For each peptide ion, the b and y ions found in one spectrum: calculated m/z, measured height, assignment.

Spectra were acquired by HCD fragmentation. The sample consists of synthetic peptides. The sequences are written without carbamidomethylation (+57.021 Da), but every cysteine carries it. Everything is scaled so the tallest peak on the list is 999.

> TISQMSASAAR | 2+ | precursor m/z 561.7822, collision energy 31
(175.12 : 40) [y1+]  (215.14 : 310) [b2+]  (246.16 : 20) [y2+]  (302.17 : 60) [b3+]  (317.19 : 30) [y3+]  (404.23 : 90) [y4+]
(430.23 : 40) [b4+]  (454.72 : 40) [y9++]  (475.26 : 110) [y5+]  (562.29 : 619) [y6+]  (693.33 : 470) [y7+]  (821.39 : 140) [y8+]
(908.43 : 999) [y9+]

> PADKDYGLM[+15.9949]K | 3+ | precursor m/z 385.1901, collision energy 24
(147.11 : 170) [y1+]  (169.10 : 100) [b2+]  (206.61 : 20) [b4++]  (232.63 : 10) [y4++]  (264.13 : 330) [b5++]  (284.12 : 100) [b3+]
(294.15 : 170) [y2+]  (314.16 : 60) [y5++]  (345.66 : 160) [b6++]  (374.17 : 30) [b7++]  (407.23 : 90) [y3+]  (412.22 : 70) [b4+]
(430.71 : 100) [b8++]  (435.72 : 210) [y7++]  (464.25 : 490) [y4+]  (493.24 : 310) [y8++]  (504.23 : 20) [b9++]  (527.25 : 110) [b5+]
(528.76 : 999) [y9++]  (627.32 : 240) [y5+]  (690.31 : 10) [b6+]  (742.34 : 180) [y6+]  (747.33 : 40) [b7+]  (860.41 : 60) [b8+]
(870.44 : 20) [y7+]

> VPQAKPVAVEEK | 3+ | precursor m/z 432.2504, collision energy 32
(147.11 : 419) [y1+]  (197.13 : 193) [b2+]  (252.64 : 16) [y4++]  (262.66 : 64) [b5++]  (276.16 : 532) [y2+]  (311.19 : 177) [b6++]
(325.19 : 16) [b3+]  (386.22 : 242) [y7++]  (396.24 : 97) [b8++]  (405.20 : 258) [y3+]  (450.26 : 64) [y8++]  (485.78 : 64) [y9++]
(504.27 : 354) [y4+]  (524.32 : 81) [b5+]  (549.81 : 209) [y10++]  (575.30 : 853) [y5+]  (598.34 : 580) [y11++]  (621.37 : 81) [b6+]
(674.37 : 177) [y6+]  (771.42 : 999) [y7+]  (791.48 : 64) [b8+]  (899.52 : 145) [y8+]  (970.56 : 226) [y9+]  (1098.62 : 32) [y10+]

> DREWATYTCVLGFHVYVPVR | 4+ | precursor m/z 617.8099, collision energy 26
(175.12 : 80) [y1+]  (371.24 : 160) [y3+]  (380.17 : 110) [b6++]  (396.23 : 20) [y10+++]  (435.25 : 90) [y7++]  (461.71 : 50) [b7++]
(470.31 : 60) [y4+]  (482.60 : 120) [y12+++]  (512.23 : 130) [b8++]  (516.28 : 210) [y13+++]  (537.30 : 420) [y9++]  (570.63 : 80) [y14+++]
(587.26 : 80) [b4+]  (593.84 : 679) [y10++]  (633.37 : 250) [y5+]  (643.37 : 639) [y11++]  (658.29 : 280) [b5+]  (723.39 : 999) [y12++]
(732.44 : 120) [y6+]  (759.34 : 470) [b6+]  (773.91 : 919) [y13++]  (855.45 : 280) [y14++]  (905.97 : 70) [y15++]  (922.41 : 270) [b7+]
(1023.45 : 90) [b8+]  (1073.59 : 70) [y9+]  (1183.48 : 30) [b9+]  (1186.67 : 20) [y10+]

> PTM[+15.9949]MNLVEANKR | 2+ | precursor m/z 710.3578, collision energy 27
(175.12 : 444) [y1+]  (199.11 : 222) [b2+]  (346.14 : 444) [b3+]  (417.26 : 222) [y3+]  (477.18 : 222) [b4+]  (488.29 : 444) [y4+]
(537.79 : 111) [y9++]  (611.31 : 777) [y10++]  (617.34 : 777) [y5+]  (661.83 : 777) [y11++]  (704.31 : 222) [b6+]  (716.40 : 999) [y6+]
(829.49 : 555) [y7+]  (943.53 : 555) [y8+]  (1074.57 : 777) [y9+]  (1221.61 : 222) [y10+]

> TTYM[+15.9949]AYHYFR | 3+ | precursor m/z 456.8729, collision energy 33
(203.10 : 270) [b2+]  (311.66 : 370) [y4++]  (322.19 : 300) [y2+]  (393.19 : 180) [y5++]  (428.71 : 280) [y6++]  (485.25 : 779) [y3+]
(502.23 : 490) [y7++]  (583.76 : 300) [y8++]  (622.31 : 919) [y4+]  (634.28 : 60) [y9++]  (785.37 : 549) [y5+]  (856.41 : 999) [y6+]
(1003.45 : 120) [y7+]

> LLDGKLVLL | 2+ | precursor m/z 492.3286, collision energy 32
(132.10 : 208) [y1+]  (227.18 : 454) [b2+]  (245.19 : 169) [y2+]  (435.79 : 26) [y8++]  (527.32 : 285) [b5+]  (585.43 : 52) [y5+]
(640.40 : 117) [b6+]  (642.45 : 104) [y6+]  (739.47 : 558) [b7+]  (757.48 : 999) [y7+]  (852.56 : 104) [b8+]  (870.57 : 298) [y8+]

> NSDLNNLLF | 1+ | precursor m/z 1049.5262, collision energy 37
(166.09 : 40) [y1+]  (202.08 : 999) [b2+]  (279.17 : 90) [y2+]  (317.11 : 919) [b3+]  (430.19 : 290) [b4+]  (544.24 : 250) [b5+]
(658.28 : 90) [b6+]  (771.36 : 50) [b7+]

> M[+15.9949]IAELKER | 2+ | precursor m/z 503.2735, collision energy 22
(175.12 : 119) [y1+]  (261.13 : 333) [b2+]  (304.16 : 95) [y2+]  (332.16 : 190) [b3+]  (373.21 : 119) [y6++]  (432.26 : 119) [y3+]
(461.21 : 143) [b4+]  (545.34 : 214) [y4+]  (574.29 : 48) [b5+]  (674.38 : 333) [y5+]  (745.42 : 999) [y6+]  (831.43 : 71) [b7+]
(858.50 : 71) [y7+]

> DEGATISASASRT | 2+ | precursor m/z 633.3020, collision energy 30
(245.08 : 430) [b2+]  (302.10 : 959) [b3+]  (373.14 : 370) [b4+]  (474.18 : 150) [b5+]  (792.42 : 899) [y8+]  (893.47 : 999) [y9+]
(964.51 : 120) [y10+]  (1021.53 : 360) [y11+]

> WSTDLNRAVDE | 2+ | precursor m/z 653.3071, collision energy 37
(148.06 : 280) [y1+]  (263.09 : 290) [y2+]  (274.12 : 100) [b2+]  (589.29 : 130) [y5+]  (703.34 : 370) [y6+]  (816.42 : 679) [y7+]
(873.42 : 80) [b7+]  (931.45 : 509) [y8+]  (944.46 : 110) [b8+]  (1032.50 : 869) [y9+]  (1043.53 : 90) [b9+]  (1119.53 : 999) [y10+]

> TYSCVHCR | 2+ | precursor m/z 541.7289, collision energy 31
(175.12 : 190) [y1+]  (265.12 : 150) [b2+]  (335.15 : 140) [y2+]  (409.67 : 400) [y6++]  (472.21 : 230) [y3+]  (491.21 : 150) [y7++]
(571.28 : 180) [y4+]  (731.31 : 260) [y5+]  (818.34 : 999) [y6+]

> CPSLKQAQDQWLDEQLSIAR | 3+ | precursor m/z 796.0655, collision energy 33
(175.12 : 120) [y1+]  (246.16 : 110) [y2+]  (258.09 : 60) [b2+]  (345.12 : 120) [b3+]  (359.24 : 50) [y3+]  (393.20 : 30) [b7++]
(446.27 : 310) [y4+]  (457.23 : 30) [b8++]  (458.21 : 70) [b4+]  (514.75 : 100) [b9++]  (559.36 : 200) [y5+]  (578.77 : 90) [b10++]
(586.30 : 60) [b5+]  (671.81 : 90) [b11++]  (687.41 : 220) [y6+]  (714.36 : 60) [b6+]  (728.36 : 10) [b12++]  (785.40 : 80) [b7+]
(816.46 : 390) [y7+]  (913.46 : 110) [b8+]  (931.48 : 999) [y8+]  (964.99 : 20) [y16++]  (1028.48 : 80) [b9+]  (1044.57 : 659) [y9+]
(1156.54 : 130) [b10+]  (1230.65 : 240) [y10+]  (1358.71 : 10) [y11+]  (1473.73 : 40) [y12+]

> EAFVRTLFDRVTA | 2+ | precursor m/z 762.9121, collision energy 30
(191.10 : 230) [y2+]  (201.09 : 150) [b2+]  (348.16 : 190) [b3+]  (446.27 : 999) [y4+]  (447.22 : 50) [b4+]  (539.80 : 60) [y9++]
(561.30 : 80) [y5+]  (589.34 : 50) [y10++]  (603.32 : 170) [b5+]  (618.33 : 500) [b10++]  (662.87 : 60) [y11++]  (667.86 : 90) [b11++]
(698.39 : 839) [y12++]  (708.37 : 150) [y6+]  (718.39 : 280) [b12++]  (817.46 : 70) [b7+]  (821.45 : 150) [y7+]  (922.50 : 300) [y8+]
(964.53 : 50) [b8+]  (1079.55 : 669) [b9+]